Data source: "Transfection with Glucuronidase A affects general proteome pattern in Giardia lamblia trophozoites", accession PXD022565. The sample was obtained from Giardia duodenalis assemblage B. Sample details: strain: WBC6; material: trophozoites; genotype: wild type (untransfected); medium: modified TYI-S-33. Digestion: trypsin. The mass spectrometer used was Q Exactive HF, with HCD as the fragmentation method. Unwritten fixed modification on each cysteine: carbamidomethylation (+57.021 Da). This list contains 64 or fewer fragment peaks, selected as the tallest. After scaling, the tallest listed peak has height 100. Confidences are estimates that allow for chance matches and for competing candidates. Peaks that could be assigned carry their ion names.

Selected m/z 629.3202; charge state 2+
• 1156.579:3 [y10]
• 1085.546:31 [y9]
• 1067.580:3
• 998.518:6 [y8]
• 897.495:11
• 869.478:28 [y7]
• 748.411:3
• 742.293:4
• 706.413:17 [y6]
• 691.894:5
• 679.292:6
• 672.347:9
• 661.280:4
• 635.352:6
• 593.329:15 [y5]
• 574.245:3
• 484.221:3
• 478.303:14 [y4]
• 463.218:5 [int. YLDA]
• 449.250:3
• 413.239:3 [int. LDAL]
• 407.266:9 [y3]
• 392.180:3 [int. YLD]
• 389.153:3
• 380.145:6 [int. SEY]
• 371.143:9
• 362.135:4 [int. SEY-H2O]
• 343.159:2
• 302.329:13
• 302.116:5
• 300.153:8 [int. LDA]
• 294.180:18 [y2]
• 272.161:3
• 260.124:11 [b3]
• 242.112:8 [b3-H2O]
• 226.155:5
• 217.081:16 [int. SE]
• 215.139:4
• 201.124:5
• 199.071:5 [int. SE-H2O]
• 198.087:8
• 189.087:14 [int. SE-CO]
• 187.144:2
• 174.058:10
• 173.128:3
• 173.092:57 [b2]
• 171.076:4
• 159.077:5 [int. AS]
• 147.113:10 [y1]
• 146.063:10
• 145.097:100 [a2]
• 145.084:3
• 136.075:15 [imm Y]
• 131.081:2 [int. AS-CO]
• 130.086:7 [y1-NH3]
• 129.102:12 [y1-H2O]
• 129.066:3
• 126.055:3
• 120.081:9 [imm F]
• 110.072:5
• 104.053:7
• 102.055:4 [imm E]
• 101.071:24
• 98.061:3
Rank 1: TASEYLDALFK
Match probability: 0.99
Molecular formula: C58H88N12O19
Monoisotopic mass: 1256.6289 Da
Precursor mass error: -2.4 ppm
Cleavages seen: 10 of 10
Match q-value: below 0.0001